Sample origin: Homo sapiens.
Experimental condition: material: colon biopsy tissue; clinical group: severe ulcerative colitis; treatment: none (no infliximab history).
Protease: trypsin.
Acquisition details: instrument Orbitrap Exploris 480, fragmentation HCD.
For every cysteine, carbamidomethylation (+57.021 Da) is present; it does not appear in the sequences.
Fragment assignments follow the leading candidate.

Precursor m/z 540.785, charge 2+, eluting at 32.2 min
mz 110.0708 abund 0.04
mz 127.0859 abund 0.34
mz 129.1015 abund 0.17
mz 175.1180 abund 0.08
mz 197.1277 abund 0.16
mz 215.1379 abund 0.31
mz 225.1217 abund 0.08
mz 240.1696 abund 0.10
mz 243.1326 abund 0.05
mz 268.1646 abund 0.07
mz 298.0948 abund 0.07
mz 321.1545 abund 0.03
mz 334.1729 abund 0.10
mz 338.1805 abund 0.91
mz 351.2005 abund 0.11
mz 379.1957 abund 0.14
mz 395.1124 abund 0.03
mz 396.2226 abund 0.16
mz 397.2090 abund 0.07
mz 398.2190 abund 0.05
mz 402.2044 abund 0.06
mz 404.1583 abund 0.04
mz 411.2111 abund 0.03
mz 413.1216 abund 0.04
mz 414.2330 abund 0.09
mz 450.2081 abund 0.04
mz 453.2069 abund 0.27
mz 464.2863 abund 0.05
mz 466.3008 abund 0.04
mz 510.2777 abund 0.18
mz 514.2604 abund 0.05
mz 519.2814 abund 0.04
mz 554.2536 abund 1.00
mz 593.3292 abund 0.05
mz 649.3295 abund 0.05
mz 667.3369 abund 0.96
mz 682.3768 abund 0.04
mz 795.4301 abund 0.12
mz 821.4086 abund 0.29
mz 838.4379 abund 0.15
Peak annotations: y1 = 175.1180; a2 = 215.1379; b2-H2O = 225.1217; b2 = 243.1326; y2-NH3 = 321.1545; y5 2+ = 334.1729; y2 = 338.1805; b3-H2O = 396.2226; b3-NH3 = 397.2090; y6-NH3 2+ = 411.2111; b3 = 414.2330; y3 = 453.2069; y4 = 554.2536; y5-H2O = 649.3295; y5 = 667.3369; y6-NH3 = 821.4086; y6 = 838.4379
Call: ELK(+43.01)LTDYR
Confidence: very likely
PTMs: carbamylation on K3 | Elemental formula: C47H77N13O16 | Monoisotopic mass: 1079.5611 Da | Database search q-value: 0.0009 | Protein match: Peroxiredoxin-4 (PRDX4, Q13162) | Residues: 100-107 | Species: Homo sapiens | Precursor neutral mass: 1079.555 Da